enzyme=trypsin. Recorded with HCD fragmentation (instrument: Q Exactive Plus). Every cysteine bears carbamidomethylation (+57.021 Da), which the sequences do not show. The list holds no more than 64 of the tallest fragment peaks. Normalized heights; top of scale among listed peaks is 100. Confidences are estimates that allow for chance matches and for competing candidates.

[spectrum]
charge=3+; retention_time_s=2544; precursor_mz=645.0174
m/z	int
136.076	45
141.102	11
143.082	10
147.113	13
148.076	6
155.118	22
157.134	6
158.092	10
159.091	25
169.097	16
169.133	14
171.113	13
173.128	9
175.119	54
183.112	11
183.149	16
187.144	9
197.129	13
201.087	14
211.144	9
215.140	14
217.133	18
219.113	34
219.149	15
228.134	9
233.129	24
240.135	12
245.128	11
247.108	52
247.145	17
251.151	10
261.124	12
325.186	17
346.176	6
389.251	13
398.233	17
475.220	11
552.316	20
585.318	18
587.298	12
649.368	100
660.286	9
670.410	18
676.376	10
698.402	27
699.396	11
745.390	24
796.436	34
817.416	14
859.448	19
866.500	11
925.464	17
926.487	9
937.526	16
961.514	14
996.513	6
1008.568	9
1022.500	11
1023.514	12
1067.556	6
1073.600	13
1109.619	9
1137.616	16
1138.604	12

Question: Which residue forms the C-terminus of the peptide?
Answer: Arginine (R).

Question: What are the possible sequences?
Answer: AIRPM[+15.9949]LPAAAEFPYTLR
Chance of being right: 98%
Lower-ranked matches: none

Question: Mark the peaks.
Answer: 136.076 -> imm. Y | 141.102 -> internal PA-CO | 143.082 -> internal AA | 157.134 -> a2 | 158.092 -> y1-NH3 | 169.097 -> internal PA | 175.119 -> y1 | 183.149 -> internal LP-CO | 187.144 -> internal TL-CO | 197.129 -> internal TL-H2O | 201.087 -> internal AE | 211.144 -> internal LP | 215.140 -> internal TL | 217.133 -> internal FP-CO | 233.129 -> internal PY-CO | 240.135 -> internal PAA | 245.128 -> internal FP | 261.124 -> internal PY | 325.186 -> y5++ | 389.251 -> y3 | 398.233 -> b7++ | 552.316 -> y4 | 585.318 -> b5 | 649.368 -> y5 | 670.410 -> a6 | 698.402 -> b6 | 796.436 -> y6 | 866.500 -> b8 | 925.464 -> y7 | 937.526 -> b9 | 996.513 -> y8 | 1008.568 -> b10 | 1067.556 -> y9 | 1109.619 -> a11 | 1137.616 -> b11 | 1138.604 -> y10